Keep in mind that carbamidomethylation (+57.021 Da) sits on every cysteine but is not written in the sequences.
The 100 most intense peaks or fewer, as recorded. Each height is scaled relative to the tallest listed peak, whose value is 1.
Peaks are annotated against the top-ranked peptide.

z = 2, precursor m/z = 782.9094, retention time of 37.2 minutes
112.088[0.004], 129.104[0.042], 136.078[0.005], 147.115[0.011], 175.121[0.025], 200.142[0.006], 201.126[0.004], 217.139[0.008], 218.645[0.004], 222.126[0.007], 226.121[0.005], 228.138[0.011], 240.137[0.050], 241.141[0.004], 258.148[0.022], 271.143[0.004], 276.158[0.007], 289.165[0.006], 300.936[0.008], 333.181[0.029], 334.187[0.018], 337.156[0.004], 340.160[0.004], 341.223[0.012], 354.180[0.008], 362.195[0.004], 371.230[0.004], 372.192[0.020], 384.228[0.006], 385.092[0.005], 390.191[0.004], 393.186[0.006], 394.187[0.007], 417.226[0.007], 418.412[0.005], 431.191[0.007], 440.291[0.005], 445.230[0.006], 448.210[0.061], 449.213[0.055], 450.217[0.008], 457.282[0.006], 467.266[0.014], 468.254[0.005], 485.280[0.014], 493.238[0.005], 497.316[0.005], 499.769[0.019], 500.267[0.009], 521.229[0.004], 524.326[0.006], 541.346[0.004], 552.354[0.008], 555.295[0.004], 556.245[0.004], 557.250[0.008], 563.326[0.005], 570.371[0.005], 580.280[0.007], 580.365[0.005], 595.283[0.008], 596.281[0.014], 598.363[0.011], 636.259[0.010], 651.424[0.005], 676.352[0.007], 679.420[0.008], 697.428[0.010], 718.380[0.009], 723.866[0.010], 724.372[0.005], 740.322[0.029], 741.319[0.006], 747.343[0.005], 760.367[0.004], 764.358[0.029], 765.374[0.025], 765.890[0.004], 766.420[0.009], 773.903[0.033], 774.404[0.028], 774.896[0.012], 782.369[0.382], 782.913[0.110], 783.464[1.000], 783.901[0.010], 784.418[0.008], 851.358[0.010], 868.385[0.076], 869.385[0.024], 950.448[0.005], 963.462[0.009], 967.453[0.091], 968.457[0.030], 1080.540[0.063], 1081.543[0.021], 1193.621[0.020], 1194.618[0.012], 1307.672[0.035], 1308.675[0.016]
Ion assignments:
- 175.121: y(1)
- 289.165: y(2)
- 417.226: y(3)
- 740.322: y(5)
- 868.385: y(6)
- 967.453: y(7)
- 1080.540: y(8)
- 1193.621: y(9)
- 1307.672: y(10)
- 718.380: y(11)++
- 258.148: b(2)
- 372.192: b(3)
- 485.280: b(4)
- 598.363: b(5)
- 697.428: b(6)
- 851.358: y(6)-NH3
- 240.137: b(2)-H2O
- 354.180: b(3)-H2O
- 467.266: b(4)-H2O
- 468.254: b(4)-NH3
- 679.420: b(6)-H2O
- 457.282: a(4)
- 570.371: a(5)
- 773.903: parent-H2O++
- 782.913: parent++
- 200.142: int(NL-CO)
- 228.138: int(NL)
- 341.223: int(NLL)
- 440.291: int(NLLV)
- 112.088: R-NH3 immonium
- 136.078: Y immonium
- 241.141: b(2)-H2O isotope
- 741.319: y(5) isotope
- 774.404: parent-H2O++ isotope
- 869.385: y(6) isotope
- 968.457: y(7) isotope
- 1081.543: y(8) isotope
- 1194.618: y(9) isotope
- 1308.675: y(10) isotope
Shortlist:
  EKNLLVQCYQNR (very strong, 99%)
Modifications: only the fixed ones
Chemical formula: C66H109N21O21S
Calculated mass: 1563.7828 Da
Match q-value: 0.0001
Source protein: Gfo/Idh/MocA family oxidoreductase (RAK27_04120, A0AAW9JN43)
Organism: Carnobacterium maltaromaticum
Observed mass: 1563.804 Da
Residues whose order the peaks leave open: C8-Y9

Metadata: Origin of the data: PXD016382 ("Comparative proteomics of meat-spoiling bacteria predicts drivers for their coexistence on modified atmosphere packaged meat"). Sample conditions: material: bacterial cells; medium: meat simulation medium; time: exponential growth phase. Digested with trypsin. Acquisition: HCD on Q Exactive HF-X.